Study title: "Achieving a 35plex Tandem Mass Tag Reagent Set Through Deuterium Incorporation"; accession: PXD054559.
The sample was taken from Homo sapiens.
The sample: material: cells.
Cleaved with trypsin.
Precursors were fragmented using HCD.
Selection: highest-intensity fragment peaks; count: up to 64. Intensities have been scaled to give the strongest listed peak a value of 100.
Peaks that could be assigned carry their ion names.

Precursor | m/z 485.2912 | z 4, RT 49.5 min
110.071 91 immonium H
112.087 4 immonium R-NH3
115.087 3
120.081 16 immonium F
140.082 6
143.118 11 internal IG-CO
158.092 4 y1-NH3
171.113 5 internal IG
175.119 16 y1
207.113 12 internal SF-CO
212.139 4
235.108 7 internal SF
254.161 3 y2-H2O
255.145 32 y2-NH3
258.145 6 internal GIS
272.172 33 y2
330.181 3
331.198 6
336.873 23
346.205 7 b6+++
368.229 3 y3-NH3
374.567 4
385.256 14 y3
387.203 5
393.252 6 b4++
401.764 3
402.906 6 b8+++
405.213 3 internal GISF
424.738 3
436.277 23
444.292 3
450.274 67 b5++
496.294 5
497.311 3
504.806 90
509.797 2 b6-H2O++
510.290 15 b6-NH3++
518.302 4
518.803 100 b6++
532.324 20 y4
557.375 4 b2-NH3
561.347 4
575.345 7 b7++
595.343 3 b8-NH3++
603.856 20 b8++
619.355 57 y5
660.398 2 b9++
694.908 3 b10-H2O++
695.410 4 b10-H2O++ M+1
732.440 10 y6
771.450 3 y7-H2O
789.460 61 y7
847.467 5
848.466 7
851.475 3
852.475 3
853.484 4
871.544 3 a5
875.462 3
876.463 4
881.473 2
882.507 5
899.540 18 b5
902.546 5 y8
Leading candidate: [TMTpro]-RLPNNHIGISFIPR
Match confidence: very high
Alternative assignments: n/a
Mods: a TMTpro tag on the N-terminus
Molecular formula: C82[13C]7H145N25[15N]2O21
Calculated monoisotopic mass: 1937.1284 Da
Precursor mass error: +3.8 ppm
Share of listed intensity explained: 75%
Bond coverage: 10 of 13
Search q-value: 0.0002
Protein's organism: Homo sapiens